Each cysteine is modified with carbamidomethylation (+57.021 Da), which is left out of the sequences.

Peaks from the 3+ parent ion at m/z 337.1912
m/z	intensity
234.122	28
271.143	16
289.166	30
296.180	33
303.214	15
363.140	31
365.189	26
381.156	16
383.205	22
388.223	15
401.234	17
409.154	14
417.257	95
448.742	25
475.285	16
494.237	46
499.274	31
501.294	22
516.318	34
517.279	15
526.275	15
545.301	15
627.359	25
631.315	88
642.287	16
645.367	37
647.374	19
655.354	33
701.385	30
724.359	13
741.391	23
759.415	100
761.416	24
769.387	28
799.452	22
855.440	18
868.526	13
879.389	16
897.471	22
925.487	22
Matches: {"LHNEVNRK": "confident"}
Molecular formula: C42H72N16O13; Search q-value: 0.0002; Measured neutral mass: 1008.552 Da; Residues whose order the peaks leave open: R7-K8
Labelled peaks:
  759.415 y6
  417.257 y3
  494.237 b4
  645.367 y5
  516.318 y4
  365.189 b3
  448.742 y7(2+)
  627.359 y5-H2O
  741.391 y6-H2O
  303.214 y2

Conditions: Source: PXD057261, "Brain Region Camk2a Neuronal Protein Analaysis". The sample analysed here came from Mus musculus. Conditions of this sample: extract: BONCAT-labelled protein enrichment (DBCO beads). The proteins were cleaved with trypsin. The instrument used was timsTOF Pro.